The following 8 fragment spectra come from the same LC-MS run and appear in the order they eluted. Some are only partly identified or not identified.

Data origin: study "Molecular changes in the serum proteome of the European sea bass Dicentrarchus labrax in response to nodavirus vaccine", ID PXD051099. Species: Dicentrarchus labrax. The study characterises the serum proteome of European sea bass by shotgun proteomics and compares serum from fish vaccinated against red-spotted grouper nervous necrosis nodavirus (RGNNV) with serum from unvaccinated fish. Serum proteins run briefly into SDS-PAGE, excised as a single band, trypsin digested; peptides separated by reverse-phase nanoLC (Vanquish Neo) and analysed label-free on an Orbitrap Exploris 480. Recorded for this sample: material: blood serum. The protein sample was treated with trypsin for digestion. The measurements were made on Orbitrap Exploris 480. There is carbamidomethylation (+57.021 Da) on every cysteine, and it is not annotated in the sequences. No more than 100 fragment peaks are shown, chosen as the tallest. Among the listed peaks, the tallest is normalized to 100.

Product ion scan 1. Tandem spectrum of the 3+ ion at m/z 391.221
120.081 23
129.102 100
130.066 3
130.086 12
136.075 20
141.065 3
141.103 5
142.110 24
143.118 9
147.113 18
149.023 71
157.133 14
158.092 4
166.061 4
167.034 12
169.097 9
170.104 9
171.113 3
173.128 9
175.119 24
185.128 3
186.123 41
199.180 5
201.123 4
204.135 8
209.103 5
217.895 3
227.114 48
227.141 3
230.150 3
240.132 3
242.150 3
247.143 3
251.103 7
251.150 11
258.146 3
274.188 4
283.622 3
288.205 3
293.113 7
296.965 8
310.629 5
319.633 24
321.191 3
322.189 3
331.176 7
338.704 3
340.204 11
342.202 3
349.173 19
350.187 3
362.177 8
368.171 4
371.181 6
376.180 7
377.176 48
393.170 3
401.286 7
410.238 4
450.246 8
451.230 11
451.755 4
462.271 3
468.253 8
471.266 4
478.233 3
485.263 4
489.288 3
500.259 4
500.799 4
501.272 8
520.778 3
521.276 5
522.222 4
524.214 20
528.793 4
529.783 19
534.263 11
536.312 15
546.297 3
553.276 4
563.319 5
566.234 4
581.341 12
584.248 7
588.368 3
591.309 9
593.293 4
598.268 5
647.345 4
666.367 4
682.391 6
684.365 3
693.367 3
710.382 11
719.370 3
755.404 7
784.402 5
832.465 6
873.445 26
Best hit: LGKYELQIHA
Confidence in the match: very strong, 99%
Labelled peaks:
* 136.075 = Imm-Y
* 141.103 = b3-H2O 2+
* 143.118 = a2
* 171.113 = b2
* 209.103 = y2-H2O
* 227.114 = y2
* 322.189 = y3-H2O
* 340.204 = y3
* 450.246 = y4-H2O
* 451.230 = y4-NH3
* 462.271 = b4
* 468.253 = y4
* 501.272 = y8 2+
* 520.778 = y9-H2O 2+
* 521.276 = y9-NH3 2+
* 529.783 = y9 2+
* 563.319 = a5
* 581.341 = y5
* 591.309 = b5
* 693.367 = y6-NH3
* 710.382 = y6
* 832.465 = b7
* 873.445 = y7

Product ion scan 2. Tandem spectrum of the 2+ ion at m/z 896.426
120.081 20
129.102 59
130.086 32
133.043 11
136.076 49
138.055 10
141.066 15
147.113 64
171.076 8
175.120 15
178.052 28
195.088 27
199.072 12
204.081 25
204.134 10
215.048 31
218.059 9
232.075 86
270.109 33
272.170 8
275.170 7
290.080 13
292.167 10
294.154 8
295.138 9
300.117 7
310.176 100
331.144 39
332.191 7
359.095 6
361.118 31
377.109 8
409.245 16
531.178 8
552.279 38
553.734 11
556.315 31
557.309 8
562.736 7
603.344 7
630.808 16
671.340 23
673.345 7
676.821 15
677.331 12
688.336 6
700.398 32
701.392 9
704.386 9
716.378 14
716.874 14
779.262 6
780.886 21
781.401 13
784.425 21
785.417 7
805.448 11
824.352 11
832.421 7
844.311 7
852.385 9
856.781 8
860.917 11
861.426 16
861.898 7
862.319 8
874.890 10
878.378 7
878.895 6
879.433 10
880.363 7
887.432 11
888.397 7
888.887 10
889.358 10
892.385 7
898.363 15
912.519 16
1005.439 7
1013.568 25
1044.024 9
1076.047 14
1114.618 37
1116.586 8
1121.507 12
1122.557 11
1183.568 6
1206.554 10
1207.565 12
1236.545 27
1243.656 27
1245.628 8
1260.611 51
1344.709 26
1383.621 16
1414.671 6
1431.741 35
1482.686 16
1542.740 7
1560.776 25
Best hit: ACESTETTKIDFVYK
Confidence in the match: moderate, 75%
Labelled peaks:
* 120.081 = Imm-F
* 129.102 = y1-H2O
* 130.086 = y1-NH3
* 133.043 = Imm-C(cam)
* 136.076 = Imm-Y
* 147.113 = y1
* 204.081 = a2
* 232.075 = b2
* 290.080 = int(CE)
* 292.167 = y2-H2O
* 310.176 = y2
* 361.118 = b3
* 409.245 = y3
* 556.315 = y4
* 671.340 = y5
* 716.378 = y12 2+
* 716.874 = y12 2+ M+1
* 780.886 = y13 2+
* 784.425 = y6
* 860.917 = y14 2+
* 861.426 = y14 2+ M+1
* 862.319 = b8-H2O
* 887.432 = precursor-H2O 2+
* 912.519 = y7
* 1013.568 = y8
* 1114.618 = y9
* 1121.507 = b10
* 1236.545 = b11
* 1243.656 = y10
* 1344.709 = y11
* 1383.621 = b12
* 1431.741 = y12
* 1482.686 = b13
* 1560.776 = y13

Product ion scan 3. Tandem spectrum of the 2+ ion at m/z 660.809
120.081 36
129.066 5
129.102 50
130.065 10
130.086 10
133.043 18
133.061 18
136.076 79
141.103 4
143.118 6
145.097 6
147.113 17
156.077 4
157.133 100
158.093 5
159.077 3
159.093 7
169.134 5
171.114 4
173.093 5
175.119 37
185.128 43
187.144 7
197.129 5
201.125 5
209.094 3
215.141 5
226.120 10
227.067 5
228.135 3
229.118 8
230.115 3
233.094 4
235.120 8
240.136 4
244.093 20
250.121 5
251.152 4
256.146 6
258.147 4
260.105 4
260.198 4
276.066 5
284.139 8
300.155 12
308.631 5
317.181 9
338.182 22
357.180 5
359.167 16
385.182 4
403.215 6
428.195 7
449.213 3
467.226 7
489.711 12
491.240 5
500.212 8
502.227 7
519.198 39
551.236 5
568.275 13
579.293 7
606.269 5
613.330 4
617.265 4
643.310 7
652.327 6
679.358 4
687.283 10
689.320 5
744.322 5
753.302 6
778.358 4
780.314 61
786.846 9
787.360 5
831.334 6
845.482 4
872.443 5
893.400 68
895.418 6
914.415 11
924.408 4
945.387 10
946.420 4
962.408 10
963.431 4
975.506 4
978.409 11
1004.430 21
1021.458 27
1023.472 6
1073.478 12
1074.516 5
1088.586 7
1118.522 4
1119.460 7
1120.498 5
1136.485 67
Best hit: ALDQLD[Dehydrated]DTEYR
Confidence in the match: weak, 45%
Next best: ALDQLDD[Dehydrated]TEYR - weak, 45%
The peaks do not settle the modification site.
Labelled peaks (top candidate):
* 136.076 = Imm-Y
* 157.133 = a2
* 158.093 = y1-NH3
* 175.119 = y1
* 185.128 = b2
* 201.125 = int(LD-CO)
* 229.118 = int(LD)
* 244.093 = int(DQ)
* 300.155 = b3
* 338.182 = y2
* 449.213 = y3-H2O
* 467.226 = y3
* 502.227 = y8-H2O 2+
* 568.275 = y4
* 780.314 = y6
* 893.400 = y7
* 1004.430 = y8-NH3
* 1021.458 = y8
* 1119.460 = y9-NH3
* 1136.485 = y9

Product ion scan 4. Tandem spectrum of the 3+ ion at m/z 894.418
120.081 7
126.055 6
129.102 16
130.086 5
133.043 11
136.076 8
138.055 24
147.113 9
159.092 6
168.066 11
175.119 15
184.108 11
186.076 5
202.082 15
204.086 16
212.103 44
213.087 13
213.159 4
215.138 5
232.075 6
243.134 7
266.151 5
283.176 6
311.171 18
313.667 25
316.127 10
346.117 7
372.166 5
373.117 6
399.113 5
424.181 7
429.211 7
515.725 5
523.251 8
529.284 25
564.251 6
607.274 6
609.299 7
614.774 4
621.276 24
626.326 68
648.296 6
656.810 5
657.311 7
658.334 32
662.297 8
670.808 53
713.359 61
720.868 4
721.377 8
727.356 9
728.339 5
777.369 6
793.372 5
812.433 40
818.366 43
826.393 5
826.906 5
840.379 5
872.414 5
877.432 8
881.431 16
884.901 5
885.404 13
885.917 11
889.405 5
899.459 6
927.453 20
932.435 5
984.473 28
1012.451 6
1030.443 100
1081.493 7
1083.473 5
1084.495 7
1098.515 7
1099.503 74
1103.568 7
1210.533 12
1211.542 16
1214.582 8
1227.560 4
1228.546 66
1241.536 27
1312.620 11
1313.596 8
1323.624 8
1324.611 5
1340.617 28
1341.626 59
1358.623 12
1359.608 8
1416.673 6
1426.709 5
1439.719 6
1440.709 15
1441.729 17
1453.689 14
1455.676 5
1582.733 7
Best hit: CRIVECPDPNVLENGN[Deamidated]VSPPQER isolated at M+1
Confidence in the match: strong, 90%
Labelled peaks:
* 133.043 = a1
* 175.119 = y1
* 184.108 = int(PN-CO)
* 212.103 = int(PN)
* 213.087 = int(PD)
* 213.159 = int(IV)
* 215.138 = int(LE-CO)
* 243.134 = int(LE)
* 311.171 = int(PNV)
* 313.667 = y5 2+
* 373.117 = int(CPD)
* 424.181 = int(PDPN)
* 515.725 = b8 2+
* 523.251 = int(PDPNV)
* 529.284 = b4
* 564.251 = b9 2+
* 609.299 = y5-NH3
* 621.276 = b10 2+
* 626.326 = y5
* 658.334 = b5
* 662.297 = b11-NH3 2+
* 670.808 = b11 2+
* 713.359 = y6
* 727.356 = b12 2+
* 812.433 = y7
* 818.366 = b6
* 840.379 = b14-NH3 2+
* 927.453 = y8
* 984.473 = y9
* 1030.443 = b8
* 1081.493 = y10-NH3
* 1098.515 = y10
* 1210.533 = y11-NH3
* 1211.542 = y11-NH3 M+1
* 1227.560 = y11
* 1241.536 = b10
* 1312.620 = a11
* 1323.624 = y12-NH3
* 1340.617 = b11
* 1341.626 = b11 M+1
* 1439.719 = y13
* 1453.689 = b12
* 1582.733 = b13

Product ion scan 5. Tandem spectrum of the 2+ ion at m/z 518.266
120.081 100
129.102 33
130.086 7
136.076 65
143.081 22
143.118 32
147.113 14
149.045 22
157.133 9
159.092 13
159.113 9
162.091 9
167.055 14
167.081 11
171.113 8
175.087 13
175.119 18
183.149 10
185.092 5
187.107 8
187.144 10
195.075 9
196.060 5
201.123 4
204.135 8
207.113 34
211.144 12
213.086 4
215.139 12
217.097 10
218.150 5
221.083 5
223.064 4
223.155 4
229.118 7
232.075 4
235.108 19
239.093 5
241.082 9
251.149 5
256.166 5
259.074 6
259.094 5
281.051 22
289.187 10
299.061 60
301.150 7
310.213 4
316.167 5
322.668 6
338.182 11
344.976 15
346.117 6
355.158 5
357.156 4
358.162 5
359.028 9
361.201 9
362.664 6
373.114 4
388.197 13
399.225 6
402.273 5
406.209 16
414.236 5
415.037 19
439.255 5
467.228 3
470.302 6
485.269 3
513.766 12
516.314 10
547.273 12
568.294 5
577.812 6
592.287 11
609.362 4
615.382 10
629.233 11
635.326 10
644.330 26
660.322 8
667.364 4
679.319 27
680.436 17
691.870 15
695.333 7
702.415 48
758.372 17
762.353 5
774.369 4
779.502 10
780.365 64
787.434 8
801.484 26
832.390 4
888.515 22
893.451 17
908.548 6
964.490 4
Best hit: AAITSWW[Oxidation]GK
Confidence in the match: moderate, 75%
Labelled peaks:
* 129.102 = y1-H2O
* 130.086 = y1-NH3
* 143.081 = b2
* 147.113 = y1
* 159.092 = Imm-W
* 187.107 = y2-NH3
* 204.135 = y2
* 256.166 = b3
* 388.197 = y3-H2O
* 406.209 = y3
* 592.287 = y4
* 679.319 = y5
* 762.353 = y6-H2O
* 780.365 = y6
* 832.390 = b7
* 893.451 = y7
* 964.490 = y8

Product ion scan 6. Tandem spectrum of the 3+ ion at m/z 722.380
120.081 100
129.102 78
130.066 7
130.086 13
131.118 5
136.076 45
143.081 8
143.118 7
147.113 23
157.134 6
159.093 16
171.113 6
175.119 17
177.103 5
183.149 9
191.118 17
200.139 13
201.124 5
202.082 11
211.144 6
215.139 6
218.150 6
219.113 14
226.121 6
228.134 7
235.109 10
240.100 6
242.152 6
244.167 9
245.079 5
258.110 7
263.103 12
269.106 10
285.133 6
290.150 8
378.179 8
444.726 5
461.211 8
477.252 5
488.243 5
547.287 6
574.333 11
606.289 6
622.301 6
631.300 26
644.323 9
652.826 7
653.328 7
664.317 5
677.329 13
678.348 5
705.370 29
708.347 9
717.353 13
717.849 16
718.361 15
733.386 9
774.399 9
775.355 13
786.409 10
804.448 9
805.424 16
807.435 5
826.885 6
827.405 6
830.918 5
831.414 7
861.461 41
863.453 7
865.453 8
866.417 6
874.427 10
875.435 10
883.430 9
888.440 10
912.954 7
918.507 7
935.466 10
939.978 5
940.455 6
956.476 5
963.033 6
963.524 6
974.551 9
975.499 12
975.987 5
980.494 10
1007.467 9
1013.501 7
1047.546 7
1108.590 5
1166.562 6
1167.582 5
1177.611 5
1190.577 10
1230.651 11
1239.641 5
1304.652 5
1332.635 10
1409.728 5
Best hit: KTLSW[Oxidation]TMAPSALGVMNVSVR isolated at M+1
Confidence in the match: weak, 60%
Next best: KTLSWTM[Oxidation]APSALGVMNVSVR isolated at M+1 - very weak, 30%
The peaks do not settle the modification site.
Labelled peaks (top candidate):
* 159.093 = Imm-W
* 175.119 = y1
* 574.333 = y5
* 705.370 = y6
* 733.386 = b6
* 804.448 = y7
* 861.461 = y8
* 935.466 = b8
* 974.551 = y9
* 1190.577 = b11

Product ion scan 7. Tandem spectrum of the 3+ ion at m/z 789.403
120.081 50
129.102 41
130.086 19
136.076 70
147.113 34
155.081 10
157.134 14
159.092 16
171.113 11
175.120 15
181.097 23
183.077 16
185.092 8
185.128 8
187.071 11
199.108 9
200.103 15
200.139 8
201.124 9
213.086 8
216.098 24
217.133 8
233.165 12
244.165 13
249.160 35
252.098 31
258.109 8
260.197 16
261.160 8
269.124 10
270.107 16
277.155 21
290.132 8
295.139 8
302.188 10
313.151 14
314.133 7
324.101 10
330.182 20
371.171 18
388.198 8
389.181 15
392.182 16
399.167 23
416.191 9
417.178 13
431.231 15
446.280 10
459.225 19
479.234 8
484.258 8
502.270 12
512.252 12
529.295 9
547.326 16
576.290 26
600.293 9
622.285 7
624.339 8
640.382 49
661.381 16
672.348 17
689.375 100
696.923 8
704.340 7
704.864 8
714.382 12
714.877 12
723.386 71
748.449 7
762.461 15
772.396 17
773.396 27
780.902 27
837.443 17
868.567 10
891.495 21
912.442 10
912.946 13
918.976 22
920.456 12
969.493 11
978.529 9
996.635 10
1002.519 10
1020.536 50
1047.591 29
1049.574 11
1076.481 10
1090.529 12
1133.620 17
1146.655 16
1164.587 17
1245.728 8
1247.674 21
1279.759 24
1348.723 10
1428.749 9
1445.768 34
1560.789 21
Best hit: AQ[Ammonia-loss]SFIYIDPTNIEESKTWLK
Confidence in the match: weak, 55%
Labelled peaks:
* 120.081 = Imm-F
* 129.102 = y1-H2O
* 130.086 = y1-NH3
* 136.076 = Imm-Y
* 147.113 = y1
* 155.081 = a2
* 159.092 = Imm-W
* 171.113 = int(PT-CO)
* 181.097 = int(PT-H2O)
* 183.077 = b2
* 185.092 = int(DP-CO)
* 199.108 = int(PT)
* 213.086 = int(DP)
* 216.098 = int(TN)
* 233.165 = int(FI-CO)
* 249.160 = int(IY-CO)
* 252.098 = b3-H2O
* 260.197 = y2
* 261.160 = int(FI)
* 270.107 = b3
* 277.155 = int(IY)
* 295.139 = int(PTN-H2O)
* 313.151 = int(PTN)
* 314.133 = int(DPT)
* 389.181 = a4
* 392.182 = int(YID)
* 399.167 = b4-H2O
* 417.178 = b4
* 446.280 = y3
* 459.225 = int(Q[Ammonia-loss]SFI)
* 512.252 = b5-H2O
* 547.326 = y4
* 624.339 = y10 2+
* 714.382 = y12-H2O 2+
* 714.877 = y12-NH3 2+
* 723.386 = y12 2+
* 762.461 = y6
* 772.396 = y13-NH3 2+
* 780.902 = y13 2+
* 837.443 = y14 2+
* 891.495 = y7
* 918.976 = y15 2+
* 1002.519 = y8-H2O
* 1020.536 = y8
* 1133.620 = y9
* 1247.674 = y10
* 1348.723 = y11
* 1428.749 = y12-NH3
* 1445.768 = y12
* 1560.789 = y13

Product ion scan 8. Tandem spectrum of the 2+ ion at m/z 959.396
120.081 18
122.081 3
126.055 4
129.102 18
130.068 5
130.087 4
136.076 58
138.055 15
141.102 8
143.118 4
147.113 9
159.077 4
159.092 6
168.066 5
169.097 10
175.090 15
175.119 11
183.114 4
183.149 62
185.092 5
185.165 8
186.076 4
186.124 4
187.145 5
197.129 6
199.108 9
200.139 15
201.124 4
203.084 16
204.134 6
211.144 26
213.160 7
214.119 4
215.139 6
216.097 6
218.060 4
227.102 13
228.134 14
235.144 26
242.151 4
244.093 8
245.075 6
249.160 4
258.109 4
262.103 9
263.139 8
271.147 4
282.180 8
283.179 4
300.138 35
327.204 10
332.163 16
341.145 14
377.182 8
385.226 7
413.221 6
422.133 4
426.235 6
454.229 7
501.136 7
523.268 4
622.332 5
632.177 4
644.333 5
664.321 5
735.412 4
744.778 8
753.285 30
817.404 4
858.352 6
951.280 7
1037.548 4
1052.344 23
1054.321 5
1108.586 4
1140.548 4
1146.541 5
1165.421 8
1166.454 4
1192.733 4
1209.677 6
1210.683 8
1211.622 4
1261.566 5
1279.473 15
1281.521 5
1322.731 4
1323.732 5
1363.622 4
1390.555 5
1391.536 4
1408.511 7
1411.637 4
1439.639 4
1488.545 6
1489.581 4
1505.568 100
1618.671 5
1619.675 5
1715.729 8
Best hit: no reliable match